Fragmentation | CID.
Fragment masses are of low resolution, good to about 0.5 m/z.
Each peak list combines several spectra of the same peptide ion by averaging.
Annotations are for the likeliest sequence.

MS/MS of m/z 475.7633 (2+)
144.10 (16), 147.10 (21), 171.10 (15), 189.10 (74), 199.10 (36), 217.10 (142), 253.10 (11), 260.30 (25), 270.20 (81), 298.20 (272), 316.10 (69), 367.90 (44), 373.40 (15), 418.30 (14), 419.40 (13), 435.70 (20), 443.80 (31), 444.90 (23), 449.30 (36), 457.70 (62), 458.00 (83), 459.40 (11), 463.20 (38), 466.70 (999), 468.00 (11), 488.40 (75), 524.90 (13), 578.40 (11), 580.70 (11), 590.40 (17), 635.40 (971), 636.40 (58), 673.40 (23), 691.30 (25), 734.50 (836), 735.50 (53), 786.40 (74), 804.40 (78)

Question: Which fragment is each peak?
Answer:
y1: 147.10
a2: 189.10
b2-H2O: 199.10
b2: 217.10
y2: 260.30
b3-H2O: 298.20
b3: 316.10
y6 2+: 367.90
b4: 463.20
prec-H2O 2+: 466.70
y4: 488.40
y5: 635.40
y5 M+1: 636.40
b6-H2O: 673.40
b6: 691.30
y6: 734.50
y6 M+1: 735.50
b7-H2O: 786.40
b7: 804.40

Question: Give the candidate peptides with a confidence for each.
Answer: DTVFDIIK (0.99)

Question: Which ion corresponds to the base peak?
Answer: The peak at m/z 466.70 is prec-H2O 2+: the whole peptide after loss of water.

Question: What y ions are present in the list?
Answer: y1, y2, y4, y5 and y6.